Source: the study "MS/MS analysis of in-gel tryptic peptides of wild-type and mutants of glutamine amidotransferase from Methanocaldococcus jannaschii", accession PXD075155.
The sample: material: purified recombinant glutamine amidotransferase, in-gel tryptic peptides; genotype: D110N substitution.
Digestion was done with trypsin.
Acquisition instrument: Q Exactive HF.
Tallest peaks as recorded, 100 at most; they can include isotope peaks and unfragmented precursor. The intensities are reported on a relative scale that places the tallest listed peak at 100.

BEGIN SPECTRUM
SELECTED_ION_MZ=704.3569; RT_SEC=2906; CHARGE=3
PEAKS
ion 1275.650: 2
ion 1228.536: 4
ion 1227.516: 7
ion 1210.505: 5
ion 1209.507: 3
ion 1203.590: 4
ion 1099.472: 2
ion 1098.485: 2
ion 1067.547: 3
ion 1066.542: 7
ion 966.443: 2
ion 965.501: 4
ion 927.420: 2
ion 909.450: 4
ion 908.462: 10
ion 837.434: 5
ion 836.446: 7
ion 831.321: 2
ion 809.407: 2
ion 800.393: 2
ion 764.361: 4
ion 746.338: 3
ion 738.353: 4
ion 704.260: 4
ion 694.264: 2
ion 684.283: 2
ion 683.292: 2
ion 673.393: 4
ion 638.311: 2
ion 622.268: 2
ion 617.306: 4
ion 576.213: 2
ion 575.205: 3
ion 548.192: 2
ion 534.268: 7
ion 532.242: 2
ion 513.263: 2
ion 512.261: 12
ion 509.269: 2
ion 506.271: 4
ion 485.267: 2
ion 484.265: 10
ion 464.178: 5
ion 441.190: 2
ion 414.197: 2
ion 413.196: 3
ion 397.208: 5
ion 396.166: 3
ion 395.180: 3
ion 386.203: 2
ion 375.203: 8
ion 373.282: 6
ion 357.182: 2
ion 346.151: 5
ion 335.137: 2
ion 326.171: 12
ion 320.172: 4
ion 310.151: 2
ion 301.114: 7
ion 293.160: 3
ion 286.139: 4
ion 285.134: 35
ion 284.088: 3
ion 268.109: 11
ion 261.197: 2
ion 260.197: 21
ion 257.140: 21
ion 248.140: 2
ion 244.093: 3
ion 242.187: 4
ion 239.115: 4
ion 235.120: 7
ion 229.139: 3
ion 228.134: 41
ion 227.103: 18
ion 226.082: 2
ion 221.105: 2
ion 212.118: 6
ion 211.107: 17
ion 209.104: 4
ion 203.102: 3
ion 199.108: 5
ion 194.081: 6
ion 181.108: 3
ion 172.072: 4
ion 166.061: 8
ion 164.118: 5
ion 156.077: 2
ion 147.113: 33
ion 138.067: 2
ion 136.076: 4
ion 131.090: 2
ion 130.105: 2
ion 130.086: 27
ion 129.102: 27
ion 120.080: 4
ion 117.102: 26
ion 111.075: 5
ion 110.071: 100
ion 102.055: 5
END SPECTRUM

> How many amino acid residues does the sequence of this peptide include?
18 residues long.

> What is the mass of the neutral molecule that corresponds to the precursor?
It is 2110.049 Da, since (m/z − 1.00728) × 3 gives that value.

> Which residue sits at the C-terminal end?
Lysine, written K.

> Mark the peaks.
y1 +K 147.113; y2 +L 260.197; y3 +I 373.282; y6 +GNE 673.393; y7 +Y 836.446; y8 +E 965.501; y9 +T 1066.542; y10 +H 1203.590; y14^2 800.393; b2 +VQ 228.134; b3 +F 375.203; b4 +H 512.261; b6 +PE 738.353; b7 +V 837.434; b8 +A 908.462; b11^2 +HTE 638.311; y1-H2O 129.102; y1-NH3 130.086; y2-H2O 242.187; b2-NH3 211.107; a4 484.265; int GN 172.072; int AH-CO 181.108; int PE-CO 199.108; int AH 209.104; int HT-H2O 221.105; int NE-H2O 226.082; int PE 227.103; int HP 235.120; int HT 239.115; int NE 244.093; int FH-CO 257.140; int FH 285.134; int GNE 301.114; int AHT 310.151; int PEV 326.171; int YGN 335.137; int PEVA 397.208; int QFH 413.196; int GNEI 414.197; int EYGN 464.178; int PEVAH 534.268; imm E 102.055; imm H 110.071; imm F 120.080; imm Y 136.076; imm H M+1 111.075; y1-H2O M+1 130.105; y1-NH3 M+1 131.090; b2 M+1 229.139; int FH M+1 286.139; a4 M+1 485.267; b4 M+1 513.263; y9 M+1 1067.547

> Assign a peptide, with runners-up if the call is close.
VQFHPEVAHTEYGNEILK (99%)